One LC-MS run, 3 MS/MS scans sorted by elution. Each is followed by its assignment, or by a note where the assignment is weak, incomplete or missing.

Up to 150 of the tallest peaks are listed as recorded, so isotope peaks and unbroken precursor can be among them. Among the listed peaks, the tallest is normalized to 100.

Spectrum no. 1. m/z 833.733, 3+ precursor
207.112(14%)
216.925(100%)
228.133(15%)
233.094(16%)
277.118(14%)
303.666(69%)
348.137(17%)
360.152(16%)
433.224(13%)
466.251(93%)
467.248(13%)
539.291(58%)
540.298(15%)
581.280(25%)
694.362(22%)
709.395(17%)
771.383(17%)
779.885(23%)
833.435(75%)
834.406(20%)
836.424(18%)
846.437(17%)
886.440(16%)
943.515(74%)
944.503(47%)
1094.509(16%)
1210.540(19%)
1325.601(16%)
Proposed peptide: MSFETMVLTGSNAANPHGLPASHK picked at isotope +2
Confidence: toss-up
Not ruled out: MSFETMVLTGSN(deam)AANPHGLPASHK picked at isotope +1 (long shot); MSFETMVLTGSNAAN(deam)PHGLPASHK picked at isotope +1 (long shot)
Assigned peaks under the best match:
m/z 539.291: y5
m/z 779.885: y16^2
m/z 836.424: y17^2
m/z 709.395: y7
m/z 348.137: b3-H2O
m/z 360.152: int. TGSN
m/z 540.298: y5 isotope

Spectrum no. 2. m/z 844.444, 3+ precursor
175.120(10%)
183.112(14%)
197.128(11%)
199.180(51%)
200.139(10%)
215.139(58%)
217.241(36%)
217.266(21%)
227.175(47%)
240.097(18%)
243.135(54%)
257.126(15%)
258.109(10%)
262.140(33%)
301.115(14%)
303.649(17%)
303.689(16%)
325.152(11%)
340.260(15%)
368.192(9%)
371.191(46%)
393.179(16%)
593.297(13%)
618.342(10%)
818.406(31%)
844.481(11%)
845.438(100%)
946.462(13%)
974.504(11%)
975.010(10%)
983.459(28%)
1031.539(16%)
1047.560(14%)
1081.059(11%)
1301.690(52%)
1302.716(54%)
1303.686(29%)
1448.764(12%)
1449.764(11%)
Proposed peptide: IEQVNAALDQ(deam)FPLKEQISLMDK
Confidence: toss-up
Not ruled out: IEQVN(deam)AALDQFPLKEQISLMDK (long shot); IEQVNAALDQFPLKEQISLMDK picked at isotope +1 (long shot)
Assigned peaks under the best match:
m/z 215.139: a2
m/z 243.135: b2
m/z 1301.690: y11
m/z 371.191: b3
m/z 262.140: y2
m/z 240.097: int. EQ-H2O
m/z 393.179: y3
m/z 1031.539: y18^2
m/z 257.126: int. NAA
m/z 593.297: y5
m/z 946.462: y8-NH3
m/z 1448.764: y12
m/z 974.504: y17^2
m/z 1081.059: y19^2
m/z 1449.764: y12 isotope
m/z 975.010: y17^2 isotope
m/z 258.109: int. EQ

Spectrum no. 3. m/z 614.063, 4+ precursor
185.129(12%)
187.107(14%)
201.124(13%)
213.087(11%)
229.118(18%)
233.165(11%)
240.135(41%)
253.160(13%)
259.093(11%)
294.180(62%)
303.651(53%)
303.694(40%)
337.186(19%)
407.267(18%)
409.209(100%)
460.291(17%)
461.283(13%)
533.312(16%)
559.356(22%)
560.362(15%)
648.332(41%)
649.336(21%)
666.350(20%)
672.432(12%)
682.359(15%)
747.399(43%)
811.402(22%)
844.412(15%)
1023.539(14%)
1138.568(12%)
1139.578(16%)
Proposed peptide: EKPPVDVEEVKDYLEQM(ox)LFK picked at isotope +1
Confidence: very likely
Share of listed intensity explained: 63%
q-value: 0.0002
Assigned peaks:
m/z 409.209: int. PPVD
m/z 294.180: y2
m/z 747.399: b7-H2O
m/z 648.332: b6-H2O
m/z 240.135: b2-H2O
m/z 811.402: y6
m/z 649.336: b6-H2O isotope
m/z 666.350: b6
m/z 337.186: b3-H2O
m/z 407.267: y3
m/z 229.118: int. VE
m/z 533.312: b5-H2O
m/z 844.412: y13^2
m/z 682.359: y5
m/z 201.124: int. VE-CO
m/z 259.093: int. EE

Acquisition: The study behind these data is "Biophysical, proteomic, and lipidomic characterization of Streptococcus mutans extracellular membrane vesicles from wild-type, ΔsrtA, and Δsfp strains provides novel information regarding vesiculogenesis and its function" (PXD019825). Sample origin: Streptococcus mutans serotype C. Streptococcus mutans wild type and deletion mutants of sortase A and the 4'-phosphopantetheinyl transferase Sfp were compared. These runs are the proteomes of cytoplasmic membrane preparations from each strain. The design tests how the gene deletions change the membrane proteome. Sample conditions: material: cytoplasmic membrane; medium: Terleckyj defined medium; genotype: wild type. Protein digestion was performed with trypsin. Instrument used: Q Exactive HF.